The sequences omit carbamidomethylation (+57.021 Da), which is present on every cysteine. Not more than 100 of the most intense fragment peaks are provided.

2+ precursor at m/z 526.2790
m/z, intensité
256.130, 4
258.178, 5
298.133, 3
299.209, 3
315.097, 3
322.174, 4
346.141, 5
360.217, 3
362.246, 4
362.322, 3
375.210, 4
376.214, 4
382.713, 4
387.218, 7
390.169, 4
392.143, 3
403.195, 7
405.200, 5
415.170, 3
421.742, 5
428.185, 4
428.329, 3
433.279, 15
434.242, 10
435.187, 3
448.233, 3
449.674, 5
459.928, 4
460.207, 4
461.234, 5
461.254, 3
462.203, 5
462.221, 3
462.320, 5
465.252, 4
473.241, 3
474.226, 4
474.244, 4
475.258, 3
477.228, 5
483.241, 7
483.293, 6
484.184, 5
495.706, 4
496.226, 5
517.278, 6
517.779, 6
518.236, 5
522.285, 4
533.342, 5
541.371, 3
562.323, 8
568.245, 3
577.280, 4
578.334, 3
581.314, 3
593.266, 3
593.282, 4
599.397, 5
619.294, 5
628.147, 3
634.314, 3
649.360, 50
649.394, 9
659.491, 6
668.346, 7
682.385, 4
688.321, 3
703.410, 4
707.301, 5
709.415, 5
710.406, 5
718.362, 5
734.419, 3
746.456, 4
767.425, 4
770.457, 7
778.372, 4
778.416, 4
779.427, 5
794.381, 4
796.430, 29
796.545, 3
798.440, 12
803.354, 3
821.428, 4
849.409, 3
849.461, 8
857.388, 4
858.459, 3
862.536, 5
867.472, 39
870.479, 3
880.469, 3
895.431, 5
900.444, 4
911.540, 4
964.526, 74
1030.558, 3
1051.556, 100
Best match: SPAFSEASKK (confidence 0.99)
Mods: none; Theoretical neutral mass: 1050.5346 Da; Mass error: +8.4 ppm; Explained intensity: 52%; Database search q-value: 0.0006; Specificity: one end was not made by the enzyme; Residues whose order the peaks leave open: S8-K10
Labelled peaks:
362.246	y3 +SKK
433.279	y4 +A
562.323	y5 +E
649.360	y6 +S
796.430	y7 +F
867.472	y8 +A
434.242	y8 2+
964.526	y9 +P
256.130	b3 +SPA
403.195	b4 +F
258.178	y2-NH3
778.416	y7-H2O
849.461	y8-H2O
474.244	y9-NH3 2+
375.210	a4
517.278	prec-H2O 2+
1051.556	prec
517.779	prec-H2O 2+ isotope

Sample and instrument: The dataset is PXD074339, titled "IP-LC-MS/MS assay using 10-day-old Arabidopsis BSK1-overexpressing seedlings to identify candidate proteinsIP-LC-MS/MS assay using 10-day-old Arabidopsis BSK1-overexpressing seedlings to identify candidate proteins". Derived from Arabidopsis thaliana. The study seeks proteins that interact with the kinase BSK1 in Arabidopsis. Sample details: material: seedlings; time: 10 days; extract: anti-GFP immunoprecipitation. Enzymatic digestion was performed using trypsin. Mass spectrometer: timsTOF Pro. Fragmentation method: CID.